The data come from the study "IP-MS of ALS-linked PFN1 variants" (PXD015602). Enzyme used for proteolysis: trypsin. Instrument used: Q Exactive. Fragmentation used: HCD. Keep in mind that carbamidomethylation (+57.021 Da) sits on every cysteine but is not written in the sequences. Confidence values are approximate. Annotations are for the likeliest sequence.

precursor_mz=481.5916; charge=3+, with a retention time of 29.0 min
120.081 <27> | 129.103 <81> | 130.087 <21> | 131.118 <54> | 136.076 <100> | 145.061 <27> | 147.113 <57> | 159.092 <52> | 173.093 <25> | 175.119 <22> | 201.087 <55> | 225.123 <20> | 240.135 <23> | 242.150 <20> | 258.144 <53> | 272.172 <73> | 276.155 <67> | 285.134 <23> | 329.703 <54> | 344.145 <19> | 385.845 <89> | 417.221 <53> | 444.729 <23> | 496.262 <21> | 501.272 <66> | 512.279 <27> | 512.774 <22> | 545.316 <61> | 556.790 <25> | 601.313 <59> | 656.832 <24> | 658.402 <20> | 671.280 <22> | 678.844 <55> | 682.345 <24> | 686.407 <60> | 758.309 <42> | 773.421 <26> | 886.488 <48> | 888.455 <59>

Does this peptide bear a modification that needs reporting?
Yes, list deamidation on N7.

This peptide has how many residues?
The peptide has 12 residues.

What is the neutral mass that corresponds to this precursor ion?
Computed: 1441.753 Da. Method: (m/z − 1.00728) × 3.

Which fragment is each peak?
175.119 is y1 | 417.221 is y3 | 545.316 is y4 | 658.402 is y5 | 329.703 is y5²⁺ | 773.421 is y6 | 888.455 is y7 | 444.729 is y7²⁺ | 501.272 is y8²⁺ | 601.313 is y10²⁺ | 242.150 is b2 | 556.790 is y9-H2O²⁺ | 656.832 is y11-NH3²⁺ | 225.123 is b2-NH3 | 344.145 is int IDN(+0.98)

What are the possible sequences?
LQAEIDN(+0.98)IKNQR (99%)

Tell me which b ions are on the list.
b2.

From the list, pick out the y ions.
y1, y3, y4, y5, y6, y7, y8 and y10.

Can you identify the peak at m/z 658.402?
m/z 658.402 is due to y5, that is, the last 5 residues (IKNQR), charge 1+.

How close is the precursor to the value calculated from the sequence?
m/z (calc) = 481.5914; error = +0.3 ppm.